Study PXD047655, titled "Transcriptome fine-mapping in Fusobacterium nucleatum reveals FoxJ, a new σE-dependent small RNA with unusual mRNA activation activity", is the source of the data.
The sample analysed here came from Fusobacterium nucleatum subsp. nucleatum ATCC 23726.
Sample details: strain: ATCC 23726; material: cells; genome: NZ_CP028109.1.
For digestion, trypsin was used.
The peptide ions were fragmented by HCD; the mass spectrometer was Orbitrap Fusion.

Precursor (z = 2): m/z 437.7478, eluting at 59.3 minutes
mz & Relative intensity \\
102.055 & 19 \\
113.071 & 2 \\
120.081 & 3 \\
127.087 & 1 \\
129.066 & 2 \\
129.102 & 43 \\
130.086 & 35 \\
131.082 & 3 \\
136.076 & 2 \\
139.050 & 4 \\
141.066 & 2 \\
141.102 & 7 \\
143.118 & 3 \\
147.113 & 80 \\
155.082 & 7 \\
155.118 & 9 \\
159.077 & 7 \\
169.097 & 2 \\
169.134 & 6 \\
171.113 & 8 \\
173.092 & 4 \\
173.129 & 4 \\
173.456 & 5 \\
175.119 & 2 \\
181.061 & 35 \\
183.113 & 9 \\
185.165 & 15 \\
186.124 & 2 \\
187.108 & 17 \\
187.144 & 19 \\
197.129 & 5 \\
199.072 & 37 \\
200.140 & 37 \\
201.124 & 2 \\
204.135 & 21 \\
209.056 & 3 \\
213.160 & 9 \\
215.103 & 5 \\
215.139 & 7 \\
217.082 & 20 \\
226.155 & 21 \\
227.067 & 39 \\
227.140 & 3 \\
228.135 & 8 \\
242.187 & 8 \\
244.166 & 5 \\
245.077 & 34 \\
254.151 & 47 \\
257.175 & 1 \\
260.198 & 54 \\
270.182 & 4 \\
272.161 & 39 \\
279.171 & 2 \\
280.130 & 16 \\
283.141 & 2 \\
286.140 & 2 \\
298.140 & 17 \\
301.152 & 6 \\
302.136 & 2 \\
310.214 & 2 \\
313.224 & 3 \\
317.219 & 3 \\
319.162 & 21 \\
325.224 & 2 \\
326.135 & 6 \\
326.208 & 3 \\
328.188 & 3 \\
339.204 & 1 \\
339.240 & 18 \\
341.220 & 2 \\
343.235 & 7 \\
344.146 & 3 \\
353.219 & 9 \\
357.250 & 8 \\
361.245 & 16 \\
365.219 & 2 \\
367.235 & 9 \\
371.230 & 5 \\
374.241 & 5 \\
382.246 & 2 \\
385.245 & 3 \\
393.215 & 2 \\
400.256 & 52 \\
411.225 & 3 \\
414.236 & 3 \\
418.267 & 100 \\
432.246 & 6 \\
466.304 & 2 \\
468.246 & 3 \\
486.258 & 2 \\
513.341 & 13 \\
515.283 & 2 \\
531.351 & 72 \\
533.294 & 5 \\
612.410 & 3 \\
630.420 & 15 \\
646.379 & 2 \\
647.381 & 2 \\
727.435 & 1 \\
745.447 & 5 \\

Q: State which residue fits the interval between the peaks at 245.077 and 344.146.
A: The gap amounts to 99.069; the matching residue is valine (V) at residue mass 99.068.

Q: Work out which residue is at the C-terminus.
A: Lysine, K.

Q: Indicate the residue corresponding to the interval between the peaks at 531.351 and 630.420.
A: Difference 99.069, in line with valine (V) (residue mass 99.068).

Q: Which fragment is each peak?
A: y4 418.267; y1 147.113; y5 531.351; y2 260.198; y4-H2O 400.256; int LGT-H2O 254.151; y1-H2O 129.102; int LGT 272.161; b2-H2O 227.067; y1-NH3 130.086; b2 245.077; a2 217.082; a1 102.055; int TI-CO 187.144; int DV-CO 187.108; y3 361.245; y6 630.420; int VL-CO 185.165; y5-H2O 513.341; int VL 213.160; y2-H2O 242.187; int LG 171.113; int GT 159.077; int TI 215.139; y3-H2O 343.235; b3-H2O 326.135; int TI-H2O 197.129; int DV 215.103; int VLGT 371.230; y7 745.447; int VLG 270.182; int LGTI 385.245; b3 344.146; int DVL 328.188; y6-H2O 612.410; int GT-CO 131.082; int LG-CO 143.118; int GT-H2O 141.066; y4-NH3(2+) 201.124; y7-H2O 727.435; y5-H2O(2+) 257.175

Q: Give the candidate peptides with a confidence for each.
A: EDVLGTIK
ID confidence: almost certain